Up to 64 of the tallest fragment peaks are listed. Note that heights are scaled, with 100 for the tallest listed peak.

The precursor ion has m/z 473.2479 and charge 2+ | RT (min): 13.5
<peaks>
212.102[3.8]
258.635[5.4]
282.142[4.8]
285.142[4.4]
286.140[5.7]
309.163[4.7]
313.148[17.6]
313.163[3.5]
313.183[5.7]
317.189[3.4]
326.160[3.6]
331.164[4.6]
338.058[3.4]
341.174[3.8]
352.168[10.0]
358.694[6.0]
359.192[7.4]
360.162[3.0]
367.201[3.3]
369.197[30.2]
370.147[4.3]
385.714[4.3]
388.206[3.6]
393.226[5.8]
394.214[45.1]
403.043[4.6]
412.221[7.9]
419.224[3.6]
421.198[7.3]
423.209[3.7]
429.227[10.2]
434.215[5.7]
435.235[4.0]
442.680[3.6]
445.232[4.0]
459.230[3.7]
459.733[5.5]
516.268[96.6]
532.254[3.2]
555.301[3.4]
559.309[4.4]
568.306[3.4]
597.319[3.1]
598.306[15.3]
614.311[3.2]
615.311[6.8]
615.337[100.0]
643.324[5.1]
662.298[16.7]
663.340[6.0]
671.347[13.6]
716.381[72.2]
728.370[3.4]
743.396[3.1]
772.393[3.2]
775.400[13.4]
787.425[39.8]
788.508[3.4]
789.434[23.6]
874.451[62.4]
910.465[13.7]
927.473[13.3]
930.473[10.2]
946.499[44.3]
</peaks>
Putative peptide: ASATVFH[+57.0215]R [75%]
Precursor neutral mass: 944.481 Da
Fragment matches:
212.102: b3-H2O
313.148: b4-H2O
331.164: b4
352.168: y2-NH3
358.694: y5²⁺
359.192: int(SATV)
369.197: y2
394.214: y6²⁺
412.221: b5-H2O
516.268: y3
598.306: y4-NH3
615.337: y4
716.381: y5
787.425: y6
874.451: y7

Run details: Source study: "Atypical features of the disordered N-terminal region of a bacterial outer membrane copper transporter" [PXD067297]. Sample source (organism): Caulobacter vibrioides NA1000. Experimental condition: strain: NA1000; medium: PYE. Proteins were proteolysed with trypsin. Instrument for these spectra: timsTOF Pro.